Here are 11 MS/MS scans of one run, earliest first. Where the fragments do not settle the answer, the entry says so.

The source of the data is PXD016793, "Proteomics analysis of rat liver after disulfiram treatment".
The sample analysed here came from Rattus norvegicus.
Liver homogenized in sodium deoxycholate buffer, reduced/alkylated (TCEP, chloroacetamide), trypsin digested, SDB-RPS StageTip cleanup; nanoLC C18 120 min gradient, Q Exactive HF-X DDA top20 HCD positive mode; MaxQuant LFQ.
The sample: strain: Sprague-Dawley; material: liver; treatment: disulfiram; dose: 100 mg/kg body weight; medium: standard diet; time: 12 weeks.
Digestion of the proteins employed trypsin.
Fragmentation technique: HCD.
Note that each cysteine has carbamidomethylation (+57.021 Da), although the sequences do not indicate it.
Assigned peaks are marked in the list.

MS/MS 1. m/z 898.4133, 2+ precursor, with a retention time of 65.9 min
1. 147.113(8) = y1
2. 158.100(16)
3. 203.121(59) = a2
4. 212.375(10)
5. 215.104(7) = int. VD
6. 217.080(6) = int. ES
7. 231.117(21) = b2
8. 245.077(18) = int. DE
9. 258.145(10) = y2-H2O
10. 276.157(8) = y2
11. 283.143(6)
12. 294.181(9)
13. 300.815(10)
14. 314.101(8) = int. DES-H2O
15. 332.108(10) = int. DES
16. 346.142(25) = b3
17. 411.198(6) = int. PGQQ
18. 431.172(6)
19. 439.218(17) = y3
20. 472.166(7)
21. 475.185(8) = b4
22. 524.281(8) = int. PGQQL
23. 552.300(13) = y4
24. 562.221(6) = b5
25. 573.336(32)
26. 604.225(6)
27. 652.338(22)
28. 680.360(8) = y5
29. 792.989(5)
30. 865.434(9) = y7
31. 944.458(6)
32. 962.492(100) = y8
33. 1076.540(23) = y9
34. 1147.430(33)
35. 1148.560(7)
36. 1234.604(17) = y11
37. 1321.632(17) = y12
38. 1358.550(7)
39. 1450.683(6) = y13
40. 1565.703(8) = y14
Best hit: MVDESSANPGQQLYEK
Estimated confidence: 99%
PTMs: none; Calculated monoisotopic mass: 1794.8094 Da; Neutral mass: 1794.812 Da

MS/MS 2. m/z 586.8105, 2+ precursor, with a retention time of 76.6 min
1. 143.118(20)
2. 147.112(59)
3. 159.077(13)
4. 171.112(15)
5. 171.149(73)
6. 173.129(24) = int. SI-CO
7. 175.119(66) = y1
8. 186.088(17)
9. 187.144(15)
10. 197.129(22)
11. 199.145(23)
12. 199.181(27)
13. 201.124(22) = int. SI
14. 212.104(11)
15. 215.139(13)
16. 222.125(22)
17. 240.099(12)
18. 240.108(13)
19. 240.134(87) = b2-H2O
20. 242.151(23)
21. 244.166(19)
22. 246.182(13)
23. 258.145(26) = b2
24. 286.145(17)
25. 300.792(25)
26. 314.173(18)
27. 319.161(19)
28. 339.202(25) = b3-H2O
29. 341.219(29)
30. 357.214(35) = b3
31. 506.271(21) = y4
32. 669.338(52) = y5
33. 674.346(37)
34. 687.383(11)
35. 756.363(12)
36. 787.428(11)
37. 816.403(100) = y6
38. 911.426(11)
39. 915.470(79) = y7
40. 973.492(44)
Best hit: EKVFYSIMR
Estimated confidence: 99%
PTMs: none; Calculated monoisotopic mass: 1171.6060 Da; Neutral mass: 1171.606 Da

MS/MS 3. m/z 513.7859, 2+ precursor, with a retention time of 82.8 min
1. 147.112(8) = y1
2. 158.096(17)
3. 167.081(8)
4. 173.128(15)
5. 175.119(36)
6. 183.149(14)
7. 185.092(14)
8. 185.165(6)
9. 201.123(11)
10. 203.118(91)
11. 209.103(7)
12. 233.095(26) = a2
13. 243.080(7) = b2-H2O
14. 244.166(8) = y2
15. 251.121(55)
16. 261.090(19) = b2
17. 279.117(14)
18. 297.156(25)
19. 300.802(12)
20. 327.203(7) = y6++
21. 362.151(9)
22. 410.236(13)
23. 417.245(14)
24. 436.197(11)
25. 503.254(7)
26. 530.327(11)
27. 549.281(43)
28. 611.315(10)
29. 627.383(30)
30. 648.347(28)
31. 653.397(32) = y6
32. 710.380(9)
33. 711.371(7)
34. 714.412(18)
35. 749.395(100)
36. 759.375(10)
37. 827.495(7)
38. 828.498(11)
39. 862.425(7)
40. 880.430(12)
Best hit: EMIPAQLPK
Estimated confidence: 90%
PTMs: none; Calculated monoisotopic mass: 1025.5580 Da; Neutral mass: 1025.557 Da
Likely also present: KHNMVVISPILER, 3+, precursor 512.63. Ions: y1 175.119, y3 417.245, y4 530.327, y5 627.383, y6 714.412, y7 827.495

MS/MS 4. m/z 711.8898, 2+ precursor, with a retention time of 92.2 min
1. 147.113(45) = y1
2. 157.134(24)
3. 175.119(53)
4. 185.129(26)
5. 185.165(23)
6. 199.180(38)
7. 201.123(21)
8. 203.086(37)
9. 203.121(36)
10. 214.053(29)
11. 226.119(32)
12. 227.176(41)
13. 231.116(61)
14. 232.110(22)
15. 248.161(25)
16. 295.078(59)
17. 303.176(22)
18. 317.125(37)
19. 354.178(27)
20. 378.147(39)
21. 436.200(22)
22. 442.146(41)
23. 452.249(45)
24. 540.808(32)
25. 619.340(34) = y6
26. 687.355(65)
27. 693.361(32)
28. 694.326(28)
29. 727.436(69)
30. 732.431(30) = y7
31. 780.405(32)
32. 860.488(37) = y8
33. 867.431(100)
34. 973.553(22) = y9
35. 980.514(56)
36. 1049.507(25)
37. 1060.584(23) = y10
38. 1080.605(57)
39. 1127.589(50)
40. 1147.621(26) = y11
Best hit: GAFSSIQLSANTVK
Estimated confidence: 90%
PTMs: none; Calculated monoisotopic mass: 1421.7514 Da; Neutral mass: 1421.765 Da
Likely also present: M(+15.99)M(+15.99)FLSSATAFQR, 2+, precursor 711.33. Ions: y1 175.119, b2 295.078, y2 303.176, b3 442.146, y8 867.431, y9 980.514, y10 1127.589

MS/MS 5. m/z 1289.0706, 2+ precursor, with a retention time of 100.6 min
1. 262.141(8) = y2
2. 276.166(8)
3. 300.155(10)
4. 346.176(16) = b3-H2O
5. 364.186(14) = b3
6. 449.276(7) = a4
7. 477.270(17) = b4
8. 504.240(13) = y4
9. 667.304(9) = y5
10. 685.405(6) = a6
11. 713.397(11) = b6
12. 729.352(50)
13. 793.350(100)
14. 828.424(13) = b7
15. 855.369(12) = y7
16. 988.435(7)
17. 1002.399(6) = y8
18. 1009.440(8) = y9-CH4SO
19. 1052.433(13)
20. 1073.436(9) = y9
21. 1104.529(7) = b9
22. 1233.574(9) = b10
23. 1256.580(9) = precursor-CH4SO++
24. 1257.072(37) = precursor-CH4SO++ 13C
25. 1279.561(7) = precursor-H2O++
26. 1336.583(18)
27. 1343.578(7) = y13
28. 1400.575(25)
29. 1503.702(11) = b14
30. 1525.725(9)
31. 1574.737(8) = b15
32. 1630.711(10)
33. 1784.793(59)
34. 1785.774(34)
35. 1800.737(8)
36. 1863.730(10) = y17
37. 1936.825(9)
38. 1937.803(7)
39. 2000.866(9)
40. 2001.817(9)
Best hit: VTYLVHDFEEGGGVAM(+15.99)GMYNQDK as its M+1 isotope
Estimated confidence: 90%
PTMs: oxidation on M16; Calculated monoisotopic mass: 2575.1359 Da; Neutral mass: 2576.127 Da (M+1 peak)

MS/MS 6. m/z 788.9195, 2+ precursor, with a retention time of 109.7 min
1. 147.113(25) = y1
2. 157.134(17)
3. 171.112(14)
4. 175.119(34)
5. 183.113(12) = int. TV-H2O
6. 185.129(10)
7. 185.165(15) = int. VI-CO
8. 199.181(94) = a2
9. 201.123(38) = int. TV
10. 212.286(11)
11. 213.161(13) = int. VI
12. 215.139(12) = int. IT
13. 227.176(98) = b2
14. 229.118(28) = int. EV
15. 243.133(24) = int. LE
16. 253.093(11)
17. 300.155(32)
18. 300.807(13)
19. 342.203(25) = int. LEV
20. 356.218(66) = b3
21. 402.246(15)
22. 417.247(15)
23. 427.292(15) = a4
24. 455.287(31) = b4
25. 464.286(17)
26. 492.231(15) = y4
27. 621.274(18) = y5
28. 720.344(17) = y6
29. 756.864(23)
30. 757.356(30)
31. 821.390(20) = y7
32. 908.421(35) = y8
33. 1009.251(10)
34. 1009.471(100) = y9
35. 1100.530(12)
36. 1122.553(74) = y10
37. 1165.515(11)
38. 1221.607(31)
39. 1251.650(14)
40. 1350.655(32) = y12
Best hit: LLEVITSTVEDTEK
Estimated confidence: 99%
PTMs: none; Calculated monoisotopic mass: 1575.8243 Da; Neutral mass: 1575.824 Da

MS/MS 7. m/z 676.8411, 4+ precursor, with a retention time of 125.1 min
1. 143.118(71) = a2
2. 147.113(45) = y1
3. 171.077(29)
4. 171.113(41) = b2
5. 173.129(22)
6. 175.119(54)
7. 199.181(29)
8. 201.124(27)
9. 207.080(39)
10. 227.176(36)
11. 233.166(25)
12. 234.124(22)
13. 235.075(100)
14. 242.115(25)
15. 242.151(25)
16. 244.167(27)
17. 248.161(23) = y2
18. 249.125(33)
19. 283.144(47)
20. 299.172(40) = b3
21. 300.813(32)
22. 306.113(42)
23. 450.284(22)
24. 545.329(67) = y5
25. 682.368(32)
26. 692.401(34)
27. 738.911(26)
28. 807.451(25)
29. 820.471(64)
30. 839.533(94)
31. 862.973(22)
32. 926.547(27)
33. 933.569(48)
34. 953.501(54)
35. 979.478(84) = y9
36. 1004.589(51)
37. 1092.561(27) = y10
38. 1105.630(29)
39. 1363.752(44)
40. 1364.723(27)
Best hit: GLQVVEHACSVTSLMLGETM(+15.99)PSITK
Estimated confidence: 90%
PTMs: oxidation on M20; Calculated monoisotopic mass: 2703.3282 Da; Neutral mass: 2703.335 Da

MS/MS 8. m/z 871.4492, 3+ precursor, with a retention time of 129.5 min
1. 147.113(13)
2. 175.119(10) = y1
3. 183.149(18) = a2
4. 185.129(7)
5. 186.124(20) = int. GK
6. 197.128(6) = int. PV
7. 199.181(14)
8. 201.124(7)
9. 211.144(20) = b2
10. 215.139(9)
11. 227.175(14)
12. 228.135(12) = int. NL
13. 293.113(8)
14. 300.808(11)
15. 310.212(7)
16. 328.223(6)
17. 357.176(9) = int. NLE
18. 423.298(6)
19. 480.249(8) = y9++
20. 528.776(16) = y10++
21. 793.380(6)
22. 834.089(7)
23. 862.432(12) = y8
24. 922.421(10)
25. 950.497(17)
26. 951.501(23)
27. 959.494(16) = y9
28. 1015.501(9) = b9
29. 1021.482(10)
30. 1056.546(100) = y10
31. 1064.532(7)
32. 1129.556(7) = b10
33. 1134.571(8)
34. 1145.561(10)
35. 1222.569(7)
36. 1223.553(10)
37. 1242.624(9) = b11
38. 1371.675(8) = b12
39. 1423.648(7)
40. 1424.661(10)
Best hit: IPLFNTDVDNLEGKPPPVFASEGR
Estimated confidence: 90%
PTMs: none; Calculated monoisotopic mass: 2611.3282 Da; Neutral mass: 2611.326 Da

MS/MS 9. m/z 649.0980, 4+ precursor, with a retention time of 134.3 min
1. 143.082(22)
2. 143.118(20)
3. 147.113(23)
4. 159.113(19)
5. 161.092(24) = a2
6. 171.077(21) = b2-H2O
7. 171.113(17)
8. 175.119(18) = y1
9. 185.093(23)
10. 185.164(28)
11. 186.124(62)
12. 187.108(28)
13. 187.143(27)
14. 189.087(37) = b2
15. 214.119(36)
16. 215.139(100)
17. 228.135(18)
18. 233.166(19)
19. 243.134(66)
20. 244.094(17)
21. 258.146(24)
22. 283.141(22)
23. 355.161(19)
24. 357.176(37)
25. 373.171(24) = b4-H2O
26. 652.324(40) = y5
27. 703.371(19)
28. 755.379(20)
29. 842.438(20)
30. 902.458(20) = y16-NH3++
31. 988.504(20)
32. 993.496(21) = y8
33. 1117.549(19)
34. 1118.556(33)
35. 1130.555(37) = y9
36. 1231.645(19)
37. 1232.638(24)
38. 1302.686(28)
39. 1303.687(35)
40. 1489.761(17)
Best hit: STTTIGLVQALGAHLHQNVFACVR
Estimated confidence: 60%
Neutral mass: 2592.363 Da

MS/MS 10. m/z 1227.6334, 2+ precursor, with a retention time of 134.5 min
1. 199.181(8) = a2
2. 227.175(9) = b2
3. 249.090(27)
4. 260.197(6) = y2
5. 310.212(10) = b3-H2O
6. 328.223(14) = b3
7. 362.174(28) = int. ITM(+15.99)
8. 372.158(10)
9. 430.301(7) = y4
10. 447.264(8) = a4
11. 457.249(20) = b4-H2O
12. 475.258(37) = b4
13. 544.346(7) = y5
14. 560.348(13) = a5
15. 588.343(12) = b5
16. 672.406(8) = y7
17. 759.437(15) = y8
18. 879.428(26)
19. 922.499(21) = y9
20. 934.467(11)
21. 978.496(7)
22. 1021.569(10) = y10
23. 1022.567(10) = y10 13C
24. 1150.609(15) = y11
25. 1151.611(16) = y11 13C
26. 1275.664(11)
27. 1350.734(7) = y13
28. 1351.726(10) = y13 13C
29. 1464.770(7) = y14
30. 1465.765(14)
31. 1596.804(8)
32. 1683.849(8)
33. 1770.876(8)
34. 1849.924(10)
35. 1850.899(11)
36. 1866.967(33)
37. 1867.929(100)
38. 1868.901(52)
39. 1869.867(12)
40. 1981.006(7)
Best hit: IITM(+15.99)LPSSMNSIEVYSGANGILK
Estimated confidence: 99%
PTMs: oxidation on M4; Calculated monoisotopic mass: 2453.2546 Da; Neutral mass: 2453.252 Da

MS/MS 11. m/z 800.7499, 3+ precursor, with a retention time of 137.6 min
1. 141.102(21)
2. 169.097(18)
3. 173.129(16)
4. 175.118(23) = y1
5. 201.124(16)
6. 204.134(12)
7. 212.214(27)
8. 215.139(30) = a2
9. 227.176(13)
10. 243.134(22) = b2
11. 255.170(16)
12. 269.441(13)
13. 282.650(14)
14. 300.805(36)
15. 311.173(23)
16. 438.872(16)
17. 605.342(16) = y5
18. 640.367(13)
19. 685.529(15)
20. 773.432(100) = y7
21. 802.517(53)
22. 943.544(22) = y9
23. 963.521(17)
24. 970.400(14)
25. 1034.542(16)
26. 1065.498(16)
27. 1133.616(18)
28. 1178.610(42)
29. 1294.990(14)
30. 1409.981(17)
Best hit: ELLLDMFSDVFFGIPAVLMSR
Estimated confidence: 90%
PTMs: none; Calculated monoisotopic mass: 2399.2269 Da; Neutral mass: 2399.228 Da